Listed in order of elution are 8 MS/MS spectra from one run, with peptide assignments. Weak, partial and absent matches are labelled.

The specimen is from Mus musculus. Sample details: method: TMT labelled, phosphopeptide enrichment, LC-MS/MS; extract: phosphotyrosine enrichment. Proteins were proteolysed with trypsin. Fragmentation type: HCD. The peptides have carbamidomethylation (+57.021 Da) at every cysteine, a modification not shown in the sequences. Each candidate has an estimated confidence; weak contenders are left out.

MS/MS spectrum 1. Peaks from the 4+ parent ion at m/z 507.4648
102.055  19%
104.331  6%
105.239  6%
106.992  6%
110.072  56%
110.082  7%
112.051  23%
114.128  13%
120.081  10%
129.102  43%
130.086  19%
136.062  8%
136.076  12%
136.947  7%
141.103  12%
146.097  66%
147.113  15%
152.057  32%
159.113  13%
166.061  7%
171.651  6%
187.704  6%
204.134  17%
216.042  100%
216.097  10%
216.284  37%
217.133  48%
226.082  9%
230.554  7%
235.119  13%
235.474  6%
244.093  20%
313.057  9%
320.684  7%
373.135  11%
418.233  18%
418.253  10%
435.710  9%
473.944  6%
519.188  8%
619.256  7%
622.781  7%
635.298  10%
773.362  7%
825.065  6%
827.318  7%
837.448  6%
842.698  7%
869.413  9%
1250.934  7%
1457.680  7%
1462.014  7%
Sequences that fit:
1. NEEENIY[Phospho]SVPHDSTQGK (80%)
2. NEEENIYS[Phospho]VPHDSTQGK (10%)
Positional isomers that this scan does not fully resolve.
Protein: Rho GTPase-activating protein 35 (Arhgap35, Q91YM2)
Peak annotations for the first candidate:
102.055  19% <imm E>
104.331  6% <unassigned>
105.239  6% <unassigned>
106.992  6% <unassigned>
110.072  56% <imm H>
110.082  7% <unassigned>
112.051  23% <unassigned>
114.128  13% <unassigned>
120.081  10% <unassigned>
129.102  43% <y(1)-H2O>
130.086  19% <y(1)-NH3>
136.062  8% <unassigned>
136.076  12% <imm Y>
136.947  7% <unassigned>
141.103  12% <unassigned>
146.097  66% <unassigned>
147.113  15% <y(1)>
152.057  32% <unassigned>
159.113  13% <unassigned>
166.061  7% <unassigned>
171.651  6% <unassigned>
187.704  6% <unassigned>
204.134  17% <y(2)>
216.042  100% <imm Y(ph)>
216.097  10% <a(2)>
216.284  37% <unassigned>
217.133  48% <unassigned>
226.082  9% <b(2)-H2O>
230.554  7% <unassigned>
235.119  13% <unassigned>
235.474  6% <unassigned>
244.093  20% <b(2)>
313.057  9% <unassigned>
320.684  7% <unassigned>
373.135  11% <b(3)>
418.233  18% <unassigned>
418.253  10% <unassigned>
435.710  9% <unassigned>
473.944  6% <unassigned>
519.188  8% <unassigned>
619.256  7% <unassigned>
622.781  7% <unassigned>
635.298  10% <y(6)>
773.362  7% <unassigned>
825.065  6% <unassigned>
827.318  7% <unassigned>
837.448  6% <unassigned>
842.698  7% <unassigned>
869.413  9% <y(8)>
1250.934  7% <unassigned>
1457.680  7% <unassigned>
1462.014  7% <unassigned>

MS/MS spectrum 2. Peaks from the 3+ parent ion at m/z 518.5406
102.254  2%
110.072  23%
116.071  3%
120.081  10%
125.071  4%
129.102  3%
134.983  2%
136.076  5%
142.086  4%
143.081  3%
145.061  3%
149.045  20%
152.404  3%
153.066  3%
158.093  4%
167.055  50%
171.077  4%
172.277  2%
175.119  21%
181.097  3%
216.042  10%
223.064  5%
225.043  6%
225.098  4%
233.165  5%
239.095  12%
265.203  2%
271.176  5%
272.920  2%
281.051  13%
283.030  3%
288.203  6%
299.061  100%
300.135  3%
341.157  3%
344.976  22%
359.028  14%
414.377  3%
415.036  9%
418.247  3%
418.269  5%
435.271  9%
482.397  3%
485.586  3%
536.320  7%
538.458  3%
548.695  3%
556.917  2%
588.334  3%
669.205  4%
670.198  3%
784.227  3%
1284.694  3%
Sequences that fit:
1. SGSHGY[Phospho]DM[Oxidation]STFIR (90%)
2. SGS[Phospho]HGYDM[Oxidation]STFIR (10%)
Positional isomers that this scan does not fully resolve.
Protein: Clathrin coat assembly protein AP180 (Snap91, Q61548) | Order taken from the database: S1-G2, S3-Y6, M8-S9
Peak annotations for the first candidate:
102.254  2% <unassigned>
110.072  23% <imm H>
116.071  3% <unassigned>
120.081  10% <imm F>
125.071  4% <unassigned>
129.102  3% <unassigned>
134.983  2% <unassigned>
136.076  5% <imm Y>
142.086  4% <unassigned>
143.081  3% <unassigned>
145.061  3% <b(2)>
149.045  20% <unassigned>
152.404  3% <unassigned>
153.066  3% <unassigned>
158.093  4% <y(1)-NH3>
167.055  50% <unassigned>
171.077  4% <unassigned>
172.277  2% <unassigned>
175.119  21% <y(1)>
181.097  3% <unassigned>
216.042  10% <imm Y(ph)>
223.064  5% <unassigned>
225.043  6% <unassigned>
225.098  4% <unassigned>
233.165  5% <unassigned>
239.095  12% <unassigned>
265.203  2% <unassigned>
271.176  5% <y(2)-NH3>
272.920  2% <unassigned>
281.051  13% <unassigned>
283.030  3% <unassigned>
288.203  6% <y(2)>
299.061  100% <unassigned>
300.135  3% <unassigned>
341.157  3% <unassigned>
344.976  22% <unassigned>
359.028  14% <unassigned>
414.377  3% <unassigned>
415.036  9% <unassigned>
418.247  3% <y(3)-NH3>
418.269  5% <unassigned>
435.271  9% <y(3)>
482.397  3% <unassigned>
485.586  3% <unassigned>
536.320  7% <y(4)>
538.458  3% <unassigned>
548.695  3% <unassigned>
556.917  2% <unassigned>
588.334  3% <unassigned>
669.205  4% <b(6)>
670.198  3% <unassigned>
784.227  3% <b(7)>
1284.694  3% <unassigned>

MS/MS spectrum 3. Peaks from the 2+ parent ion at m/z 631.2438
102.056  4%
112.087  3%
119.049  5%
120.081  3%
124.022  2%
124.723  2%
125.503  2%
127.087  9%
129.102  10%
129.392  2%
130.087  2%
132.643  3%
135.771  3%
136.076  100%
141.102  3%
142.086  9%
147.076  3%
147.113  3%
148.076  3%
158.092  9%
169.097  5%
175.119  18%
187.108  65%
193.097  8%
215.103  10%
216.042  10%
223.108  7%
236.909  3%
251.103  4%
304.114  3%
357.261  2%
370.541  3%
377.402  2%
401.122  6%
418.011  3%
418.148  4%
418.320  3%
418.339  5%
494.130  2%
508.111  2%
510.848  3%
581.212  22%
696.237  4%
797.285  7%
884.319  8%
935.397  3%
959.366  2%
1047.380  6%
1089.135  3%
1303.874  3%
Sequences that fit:
1. DVYSTDYY[Phospho]R (98%)
Order taken from the database: D1-V2
Peak annotations:
102.056  4% <unassigned>
112.087  3% <imm R-NH3>
119.049  5% <unassigned>
120.081  3% <unassigned>
124.022  2% <unassigned>
124.723  2% <unassigned>
125.503  2% <unassigned>
127.087  9% <unassigned>
129.102  10% <unassigned>
129.392  2% <unassigned>
130.087  2% <unassigned>
132.643  3% <unassigned>
135.771  3% <unassigned>
136.076  100% <imm Y>
141.102  3% <unassigned>
142.086  9% <unassigned>
147.076  3% <unassigned>
147.113  3% <unassigned>
148.076  3% <unassigned>
158.092  9% <y(1)-NH3>
169.097  5% <unassigned>
175.119  18% <y(1)>
187.108  65% <a(2)>
193.097  8% <unassigned>
215.103  10% <b(2)>
216.042  10% <imm Y(ph)>
223.108  7% <internal YS-CO>
236.909  3% <unassigned>
251.103  4% <internal YS>
304.114  3% <internal STD>
357.261  2% <unassigned>
370.541  3% <unassigned>
377.402  2% <unassigned>
401.122  6% <y(2)-NH3>
418.011  3% <unassigned>
418.148  4% <y(2)>
418.320  3% <unassigned>
418.339  5% <unassigned>
494.130  2% <unassigned>
508.111  2% <unassigned>
510.848  3% <unassigned>
581.212  22% <y(3)>
696.237  4% <y(4)>
797.285  7% <y(5)>
884.319  8% <y(6)>
935.397  3% <unassigned>
959.366  2% <unassigned>
1047.380  6% <y(7)>
1089.135  3% <unassigned>
1303.874  3% <unassigned>

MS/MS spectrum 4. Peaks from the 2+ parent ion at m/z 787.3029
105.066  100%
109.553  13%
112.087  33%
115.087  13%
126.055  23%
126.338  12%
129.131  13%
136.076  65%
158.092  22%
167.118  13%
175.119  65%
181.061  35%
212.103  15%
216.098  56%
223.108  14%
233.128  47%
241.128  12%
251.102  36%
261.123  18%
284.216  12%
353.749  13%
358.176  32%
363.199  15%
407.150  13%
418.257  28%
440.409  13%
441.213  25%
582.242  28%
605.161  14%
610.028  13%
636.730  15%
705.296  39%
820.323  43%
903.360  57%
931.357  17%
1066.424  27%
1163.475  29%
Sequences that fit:
1. SQPPYT[Phospho]DY[Phospho]VSTR (99%)
Protein: Serine/threonine-protein kinase MAK (Mak, Q04859) | Order taken from the database: S1-Q2, P3-T6, Y8-V9, S10-T11
Peak annotations:
105.066  100% <unassigned>
109.553  13% <unassigned>
112.087  33% <imm R-NH3>
115.087  13% <unassigned>
126.055  23% <unassigned>
126.338  12% <unassigned>
129.131  13% <unassigned>
136.076  65% <imm Y>
158.092  22% <y(1)-NH3>
167.118  13% <unassigned>
175.119  65% <y(1)>
181.061  35% <unassigned>
212.103  15% <unassigned>
216.098  56% <b(2)>
223.108  14% <unassigned>
233.128  47% <internal PY-CO>
241.128  12% <unassigned>
251.102  36% <unassigned>
261.123  18% <internal PY>
284.216  12% <unassigned>
353.749  13% <unassigned>
358.176  32% <internal PPY>
363.199  15% <y(3)>
407.150  13% <unassigned>
418.257  28% <unassigned>
440.409  13% <unassigned>
441.213  25% <unassigned>
582.242  28% <y(9)-H3PO4^2>
605.161  14% <unassigned>
610.028  13% <unassigned>
636.730  15% <unassigned>
705.296  39% <y(5)>
820.323  43% <y(6)>
903.360  57% <y(7)-H3PO4>
931.357  17% <unassigned>
1066.424  27% <y(8)-H3PO4>
1163.475  29% <y(9)-H3PO4>

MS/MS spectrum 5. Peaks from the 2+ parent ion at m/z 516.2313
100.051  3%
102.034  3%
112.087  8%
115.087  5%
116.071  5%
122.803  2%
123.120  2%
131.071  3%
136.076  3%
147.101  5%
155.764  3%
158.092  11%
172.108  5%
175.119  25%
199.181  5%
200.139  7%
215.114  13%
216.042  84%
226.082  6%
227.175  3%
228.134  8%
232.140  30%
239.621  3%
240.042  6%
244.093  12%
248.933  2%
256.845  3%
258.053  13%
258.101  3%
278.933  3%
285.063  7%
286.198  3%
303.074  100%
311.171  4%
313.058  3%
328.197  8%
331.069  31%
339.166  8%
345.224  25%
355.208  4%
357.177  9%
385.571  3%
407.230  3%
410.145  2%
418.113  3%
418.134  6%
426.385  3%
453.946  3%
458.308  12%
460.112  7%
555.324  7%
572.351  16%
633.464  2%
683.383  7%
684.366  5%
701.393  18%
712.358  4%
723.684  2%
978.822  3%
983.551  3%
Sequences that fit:
1. SY[Phospho]ENLLGR (99%)
Protein: Apical junction component 1 homolog (Ajm1, A2AJA9) | Order taken from the database: S1-Y2
Peak annotations:
100.051  3% <unassigned>
102.034  3% <unassigned>
112.087  8% <imm R-NH3>
115.087  5% <unassigned>
116.071  5% <unassigned>
122.803  2% <unassigned>
123.120  2% <unassigned>
131.071  3% <unassigned>
136.076  3% <imm Y>
147.101  5% <unassigned>
155.764  3% <unassigned>
158.092  11% <y(1)-NH3>
172.108  5% <unassigned>
175.119  25% <y(1)>
199.181  5% <internal LL-CO>
200.139  7% <internal NL-CO>
215.114  13% <y(2)-NH3>
216.042  84% <imm Y(ph)>
226.082  6% <internal EN-H2O>
227.175  3% <internal LL>
228.134  8% <internal NL>
232.140  30% <y(2)>
239.621  3% <unassigned>
240.042  6% <unassigned>
244.093  12% <internal EN>
248.933  2% <unassigned>
256.845  3% <unassigned>
258.053  13% <unassigned>
258.101  3% <unassigned>
278.933  3% <unassigned>
285.063  7% <unassigned>
286.198  3% <unassigned>
303.074  100% <a(2)>
311.171  4% <unassigned>
313.058  3% <b(2)-H2O>
328.197  8% <y(3)-NH3>
331.069  31% <b(2)>
339.166  8% <internal ENL-H2O>
345.224  25% <y(3)>
355.208  4% <unassigned>
357.177  9% <internal ENL>
385.571  3% <unassigned>
407.230  3% <unassigned>
410.145  2% <unassigned>
418.113  3% <unassigned>
418.134  6% <unassigned>
426.385  3% <unassigned>
453.946  3% <unassigned>
458.308  12% <y(4)>
460.112  7% <b(3)>
555.324  7% <y(5)-NH3>
572.351  16% <y(5)>
633.464  2% <unassigned>
683.383  7% <y(6)-H2O>
684.366  5% <y(6)-NH3>
701.393  18% <y(6)>
712.358  4% <unassigned>
723.684  2% <unassigned>
978.822  3% <unassigned>
983.551  3% <unassigned>

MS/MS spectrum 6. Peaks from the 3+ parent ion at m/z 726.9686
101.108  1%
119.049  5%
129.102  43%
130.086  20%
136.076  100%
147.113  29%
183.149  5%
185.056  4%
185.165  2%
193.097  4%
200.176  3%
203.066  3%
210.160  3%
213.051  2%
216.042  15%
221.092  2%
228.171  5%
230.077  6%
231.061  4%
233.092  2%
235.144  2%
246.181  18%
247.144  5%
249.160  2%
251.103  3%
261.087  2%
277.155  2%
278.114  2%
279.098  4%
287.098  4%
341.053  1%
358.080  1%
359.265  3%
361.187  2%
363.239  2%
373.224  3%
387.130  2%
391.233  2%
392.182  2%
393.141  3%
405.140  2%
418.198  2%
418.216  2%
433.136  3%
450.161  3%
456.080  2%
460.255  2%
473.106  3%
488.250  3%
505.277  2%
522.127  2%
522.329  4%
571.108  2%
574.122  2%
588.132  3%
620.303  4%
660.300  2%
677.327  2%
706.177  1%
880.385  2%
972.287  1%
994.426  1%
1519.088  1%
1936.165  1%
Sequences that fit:
1. KVYNDGYDDDNY[Phospho]DYIVK (95%)
Protein: Dual specificity tyrosine-phosphorylation-regulated kinase 1A (Dyrk1a, Q61214) | Order taken from the database: K1-V2, Y7-D10, Y12-D13
Peak annotations:
101.108  1% <a(1)>
119.049  5% <unassigned>
129.102  43% <y(1)-H2O>
130.086  20% <y(1)-NH3>
136.076  100% <imm Y>
147.113  29% <y(1)>
183.149  5% <unassigned>
185.056  4% <unassigned>
185.165  2% <unassigned>
193.097  4% <internal GY-CO>
200.176  3% <a(2)>
203.066  3% <internal DD-CO>
210.160  3% <b(2)-H2O>
213.051  2% <unassigned>
216.042  15% <imm Y(ph)>
221.092  2% <internal GY>
228.171  5% <b(2)>
230.077  6% <internal ND>
231.061  4% <internal DD>
233.092  2% <unassigned>
235.144  2% <unassigned>
246.181  18% <y(2)>
247.144  5% <unassigned>
249.160  2% <internal YI-CO>
251.103  3% <internal YD-CO>
261.087  2% <unassigned>
277.155  2% <internal YI>
278.114  2% <internal YN>
279.098  4% <internal YD>
287.098  4% <internal NDG>
341.053  1% <unassigned>
358.080  1% <internal NY[Phospho]>
359.265  3% <y(3)>
361.187  2% <unassigned>
363.239  2% <a(3)>
373.224  3% <b(3)-H2O>
387.130  2% <unassigned>
391.233  2% <b(3)>
392.182  2% <internal DYI>
393.141  3% <internal YND>
405.140  2% <unassigned>
418.198  2% <unassigned>
418.216  2% <unassigned>
433.136  3% <unassigned>
450.161  3% <internal YNDG>
456.080  2% <unassigned>
460.255  2% <unassigned>
473.106  3% <internal DNY[Phospho]>
488.250  3% <b(4)-NH3>
505.277  2% <b(4)>
522.127  2% <internal Y[Phospho]DY>
522.329  4% <y(4)>
571.108  2% <unassigned>
574.122  2% <unassigned>
588.132  3% <internal DDNY[Phospho]>
620.303  4% <b(5)>
660.300  2% <b(6)-NH3>
677.327  2% <b(6)>
706.177  1% <unassigned>
880.385  2% <y(6)>
972.287  1% <unassigned>
994.426  1% <y(7)>
1519.088  1% <unassigned>
1936.165  1% <unassigned>

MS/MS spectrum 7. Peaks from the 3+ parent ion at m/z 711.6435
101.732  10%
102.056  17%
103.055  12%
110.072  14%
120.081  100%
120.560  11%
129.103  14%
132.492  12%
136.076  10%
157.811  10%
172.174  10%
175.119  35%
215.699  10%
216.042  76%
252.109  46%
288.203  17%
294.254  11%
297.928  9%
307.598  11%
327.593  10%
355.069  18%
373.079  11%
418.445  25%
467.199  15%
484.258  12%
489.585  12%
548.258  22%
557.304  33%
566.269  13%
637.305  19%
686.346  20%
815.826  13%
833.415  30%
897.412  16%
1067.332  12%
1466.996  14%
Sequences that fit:
1. NHQSVAEY[Phospho]NIFEGM[Oxidation]ELR (90%)
Protein: Dihydropyrimidinase-related protein 3 (Dpysl3, Q62188) | Order taken from the database: N1-H2, Q3-S4, E7-I10, F11-E15
Peak annotations:
101.732  10% <unassigned>
102.056  17% <imm E>
103.055  12% <unassigned>
110.072  14% <imm H>
120.081  100% <imm F>
120.560  11% <unassigned>
129.103  14% <unassigned>
132.492  12% <unassigned>
136.076  10% <imm Y>
157.811  10% <unassigned>
172.174  10% <unassigned>
175.119  35% <y(1)>
215.699  10% <unassigned>
216.042  76% <imm Y(ph)>
252.109  46% <b(2)>
288.203  17% <y(2)>
294.254  11% <unassigned>
297.928  9% <unassigned>
307.598  11% <unassigned>
327.593  10% <unassigned>
355.069  18% <internal EY[Phospho]-H2O>
373.079  11% <internal EY[Phospho]>
418.445  25% <unassigned>
467.199  15% <b(4)>
484.258  12% <unassigned>
489.585  12% <unassigned>
548.258  22% <b(5)-H2O>
557.304  33% <y(5)-CH4SO>
566.269  13% <b(5)>
637.305  19% <b(6)>
686.346  20% <y(6)-CH4SO>
815.826  13% <unassigned>
833.415  30% <y(7)-CH4SO>
897.412  16% <y(7)>
1067.332  12% <unassigned>
1466.996  14% <unassigned>

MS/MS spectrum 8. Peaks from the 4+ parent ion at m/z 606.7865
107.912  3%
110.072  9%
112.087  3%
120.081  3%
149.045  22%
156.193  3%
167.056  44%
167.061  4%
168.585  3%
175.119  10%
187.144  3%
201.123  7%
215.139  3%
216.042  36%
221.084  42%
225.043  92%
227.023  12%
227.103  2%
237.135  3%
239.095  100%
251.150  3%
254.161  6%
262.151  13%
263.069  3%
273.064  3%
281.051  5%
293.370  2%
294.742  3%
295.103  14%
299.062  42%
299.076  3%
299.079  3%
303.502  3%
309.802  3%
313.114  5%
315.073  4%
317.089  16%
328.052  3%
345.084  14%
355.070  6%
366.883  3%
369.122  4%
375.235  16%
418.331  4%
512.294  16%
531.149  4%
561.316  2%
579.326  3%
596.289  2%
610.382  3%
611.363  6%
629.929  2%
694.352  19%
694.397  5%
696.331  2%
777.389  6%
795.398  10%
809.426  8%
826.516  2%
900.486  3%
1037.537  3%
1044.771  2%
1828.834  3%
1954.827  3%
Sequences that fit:
1. VPRPEDTLTY[Phospho]ADLDM[Oxidation]VHLSR (70%)
2. VPRPEDTLT[Phospho]YADLDM[Oxidation]VHLSR (15%)
Positional isomers that this scan does not fully resolve.
Peak annotations for the first candidate:
107.912  3% <unassigned>
110.072  9% <imm H>
112.087  3% <imm R-NH3>
120.081  3% <unassigned>
149.045  22% <unassigned>
156.193  3% <unassigned>
167.056  44% <unassigned>
167.061  4% <unassigned>
168.585  3% <unassigned>
175.119  10% <y(1)>
187.144  3% <unassigned>
201.123  7% <unassigned>
215.139  3% <unassigned>
216.042  36% <imm Y(ph)>
221.084  42% <unassigned>
225.043  92% <unassigned>
227.023  12% <unassigned>
227.103  2% <unassigned>
237.135  3% <unassigned>
239.095  100% <unassigned>
251.150  3% <unassigned>
254.161  6% <unassigned>
262.151  13% <y(2)>
263.069  3% <unassigned>
273.064  3% <unassigned>
281.051  5% <unassigned>
293.370  2% <unassigned>
294.742  3% <unassigned>
295.103  14% <unassigned>
299.062  42% <unassigned>
299.076  3% <unassigned>
299.079  3% <unassigned>
303.502  3% <unassigned>
309.802  3% <unassigned>
313.114  5% <unassigned>
315.073  4% <unassigned>
317.089  16% <unassigned>
328.052  3% <unassigned>
345.084  14% <unassigned>
355.070  6% <unassigned>
366.883  3% <unassigned>
369.122  4% <unassigned>
375.235  16% <y(3)>
418.331  4% <unassigned>
512.294  16% <y(4)>
531.149  4% <unassigned>
561.316  2% <b(5)-H2O>
579.326  3% <b(5)>
596.289  2% <unassigned>
610.382  3% <unassigned>
611.363  6% <y(5)>
629.929  2% <unassigned>
694.352  19% <b(6)>
694.397  5% <y(6)-CH4SO>
696.331  2% <unassigned>
777.389  6% <b(7)-H2O>
795.398  10% <b(7)>
809.426  8% <y(7)-CH4SO>
826.516  2% <unassigned>
900.486  3% <unassigned>
1037.537  3% <y(9)-CH4SO>
1044.771  2% <unassigned>
1828.834  3% <unassigned>
1954.827  3% <unassigned>